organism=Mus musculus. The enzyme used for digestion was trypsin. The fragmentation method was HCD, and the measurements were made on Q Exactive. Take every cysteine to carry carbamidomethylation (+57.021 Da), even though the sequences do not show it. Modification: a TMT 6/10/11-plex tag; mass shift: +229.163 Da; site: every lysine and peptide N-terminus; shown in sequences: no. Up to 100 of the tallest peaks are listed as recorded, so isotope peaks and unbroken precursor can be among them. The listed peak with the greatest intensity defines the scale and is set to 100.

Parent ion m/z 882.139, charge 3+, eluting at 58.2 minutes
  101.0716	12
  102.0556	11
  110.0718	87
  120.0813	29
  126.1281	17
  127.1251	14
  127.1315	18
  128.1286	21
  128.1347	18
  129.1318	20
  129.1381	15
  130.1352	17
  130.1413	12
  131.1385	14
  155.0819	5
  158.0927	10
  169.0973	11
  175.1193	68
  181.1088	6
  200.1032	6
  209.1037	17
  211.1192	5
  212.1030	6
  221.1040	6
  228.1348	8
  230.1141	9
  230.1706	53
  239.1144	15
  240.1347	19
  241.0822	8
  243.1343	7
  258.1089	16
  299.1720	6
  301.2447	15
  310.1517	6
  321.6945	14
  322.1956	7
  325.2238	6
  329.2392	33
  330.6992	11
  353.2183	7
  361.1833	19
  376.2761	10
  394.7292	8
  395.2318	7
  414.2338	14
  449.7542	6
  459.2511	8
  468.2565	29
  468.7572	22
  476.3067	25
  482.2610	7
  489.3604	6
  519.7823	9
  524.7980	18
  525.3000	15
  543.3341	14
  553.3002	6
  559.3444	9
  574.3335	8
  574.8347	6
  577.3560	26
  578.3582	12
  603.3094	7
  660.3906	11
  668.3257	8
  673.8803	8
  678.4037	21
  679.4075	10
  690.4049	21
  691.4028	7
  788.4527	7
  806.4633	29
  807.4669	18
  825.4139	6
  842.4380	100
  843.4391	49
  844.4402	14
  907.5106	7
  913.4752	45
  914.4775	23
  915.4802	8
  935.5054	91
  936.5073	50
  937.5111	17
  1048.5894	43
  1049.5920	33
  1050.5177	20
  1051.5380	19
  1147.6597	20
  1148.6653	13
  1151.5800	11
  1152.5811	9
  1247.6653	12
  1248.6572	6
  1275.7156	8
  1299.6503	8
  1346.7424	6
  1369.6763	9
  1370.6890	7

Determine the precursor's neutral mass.
M = (m/z − 1.00728) × 3 = 2643.395 Da.

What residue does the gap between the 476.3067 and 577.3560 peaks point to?
Observed 101.0493, residue mass 101.0477, matched to threonine (T).

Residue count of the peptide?
It has 22 residues.

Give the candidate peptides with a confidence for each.
VFTTQELVQAFTHAPAALEADR - 0.99

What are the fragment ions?
m/z 101.0716: Q immonium
m/z 102.0556: E immonium
m/z 110.0718: H immonium
m/z 120.0813: F immonium
m/z 126.1281: reporter
m/z 127.1251: reporter
m/z 127.1315: reporter
m/z 128.1286: reporter
m/z 128.1347: reporter
m/z 129.1318: reporter
m/z 129.1381: reporter
m/z 130.1352: reporter
m/z 130.1413: reporter
m/z 131.1385: reporter
m/z 158.0927: y1-NH3
m/z 169.0973: internal AP
m/z 175.1193: y1
m/z 181.1088: internal HA-CO
m/z 200.1032: internal QA
m/z 209.1037: internal HA
m/z 211.1192: internal TH-CO
m/z 212.1030: internal TQ-H2O
m/z 221.1040: internal TH-H2O
m/z 228.1348: internal VQ
m/z 230.1141: internal TQ
m/z 230.1706: tag ion
m/z 239.1144: internal TH
m/z 240.1347: internal APA
m/z 243.1343: internal EL
m/z 258.1089: internal QE
m/z 299.1720: internal VQA
m/z 301.2447: a1
m/z 310.1517: internal THA
m/z 329.2392: b1
m/z 353.2183: internal PAAL
m/z 361.1833: y3
m/z 476.3067: b2
m/z 482.2610: internal PAALE
m/z 553.3002: internal PAALEA
m/z 559.3444: b3-H2O
m/z 577.3560: b3
m/z 578.3582: b3 M+1
m/z 603.3094: y5
m/z 660.3906: b4-H2O
m/z 678.4037: b4
m/z 679.4075: b4 M+1
m/z 788.4527: b5-H2O
m/z 806.4633: b5
m/z 807.4669: b5 M+1
m/z 825.4139: y8-NH3
m/z 842.4380: y8
m/z 843.4391: y8 M+1
m/z 844.4402: y8 M+2
m/z 907.5106: a6
m/z 913.4752: y9
m/z 914.4775: y9 M+1
m/z 915.4802: y9 M+2
m/z 935.5054: b6
m/z 936.5073: b6 M+1
m/z 937.5111: b6 M+2
m/z 1048.5894: b7
m/z 1049.5920: b7 M+1
m/z 1147.6597: b8
m/z 1148.6653: b8 M+1
m/z 1151.5800: y11
m/z 1152.5811: y11 M+1
m/z 1275.7156: b9
m/z 1346.7424: b10
m/z 1369.6763: y13
m/z 1370.6890: y13 M+1

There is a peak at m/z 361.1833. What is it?
The peak at m/z 361.1833 is y3: the last 3 residues (ADR), charge 1+.

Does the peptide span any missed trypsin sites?
No, none.

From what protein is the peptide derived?
Activator of 90 kDa heat shock protein ATPase homolog 1 (Ahsa1, Q8BK64), residues 225 to 246.

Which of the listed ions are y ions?
y1, y3, y5, y8, y9, y11 and y13.